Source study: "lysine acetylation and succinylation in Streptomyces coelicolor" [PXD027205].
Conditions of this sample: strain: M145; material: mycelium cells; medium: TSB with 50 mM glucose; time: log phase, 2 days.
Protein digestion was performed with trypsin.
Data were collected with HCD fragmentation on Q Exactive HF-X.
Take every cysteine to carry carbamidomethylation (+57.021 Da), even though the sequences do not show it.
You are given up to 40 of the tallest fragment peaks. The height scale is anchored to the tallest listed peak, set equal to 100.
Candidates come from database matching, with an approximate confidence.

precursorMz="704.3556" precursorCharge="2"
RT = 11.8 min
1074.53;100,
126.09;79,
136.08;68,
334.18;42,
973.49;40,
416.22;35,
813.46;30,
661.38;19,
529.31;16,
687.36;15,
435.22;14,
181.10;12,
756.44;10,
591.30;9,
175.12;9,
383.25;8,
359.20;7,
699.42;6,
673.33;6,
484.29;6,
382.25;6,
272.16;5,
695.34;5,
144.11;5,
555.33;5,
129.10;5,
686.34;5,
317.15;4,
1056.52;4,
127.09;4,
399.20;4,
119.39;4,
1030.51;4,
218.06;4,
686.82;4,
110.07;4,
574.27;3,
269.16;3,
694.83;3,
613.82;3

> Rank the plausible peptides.
YK[Acetyl]TCGGGIIGPSR
Reliability: firm

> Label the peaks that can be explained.
* 126.09 = Imm-K(ac)-NH3
* 136.08 = Imm-Y
* 175.12 = y1
* 218.06 = internal-CG
* 272.16 = internal-K[Acetyl]T
* 334.18 = b2
* 359.20 = y3
* 399.20 = y4-NH3
* 416.22 = y4
* 435.22 = b3
* 529.31 = y5
* 613.82 = y12-H2O^2
* 699.42 = y7
* 756.44 = y8
* 813.46 = y9
* 973.49 = y10
* 1056.52 = y11-H2O
* 1074.53 = y11

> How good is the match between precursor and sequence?
Calculated m/z: 704.3561; error: -0.7 ppm.

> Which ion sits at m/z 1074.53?
The ion y11 gives the peak at m/z 1074.53; it corresponds to the last 11 residues (TCGGGIIGPSR), charge 1+.